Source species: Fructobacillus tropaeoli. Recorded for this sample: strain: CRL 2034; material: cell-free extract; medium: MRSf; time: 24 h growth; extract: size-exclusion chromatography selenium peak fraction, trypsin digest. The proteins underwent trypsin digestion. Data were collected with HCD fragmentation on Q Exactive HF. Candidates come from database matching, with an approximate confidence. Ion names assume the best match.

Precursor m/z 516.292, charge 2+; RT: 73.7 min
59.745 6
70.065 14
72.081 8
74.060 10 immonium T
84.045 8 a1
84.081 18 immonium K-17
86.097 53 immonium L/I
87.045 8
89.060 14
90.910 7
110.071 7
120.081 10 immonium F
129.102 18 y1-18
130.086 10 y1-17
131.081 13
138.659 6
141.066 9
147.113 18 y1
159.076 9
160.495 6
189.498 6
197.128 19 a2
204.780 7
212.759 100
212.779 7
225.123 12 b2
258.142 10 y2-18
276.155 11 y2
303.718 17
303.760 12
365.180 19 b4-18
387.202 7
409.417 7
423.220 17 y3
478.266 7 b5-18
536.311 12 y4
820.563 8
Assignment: [Gln->pyro-Glu]-QLGTLLFEK
Confidence in the match: high, 99%
Lower-ranked matches: none found
Modifications: cyclisation to pyroglutamate on the N-terminus; Explained intensity: 48%; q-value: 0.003; Source protein: DNA polymerase I (polA, A0ABM9MRW5); Order taken from the database: Q1-L2, G3-L5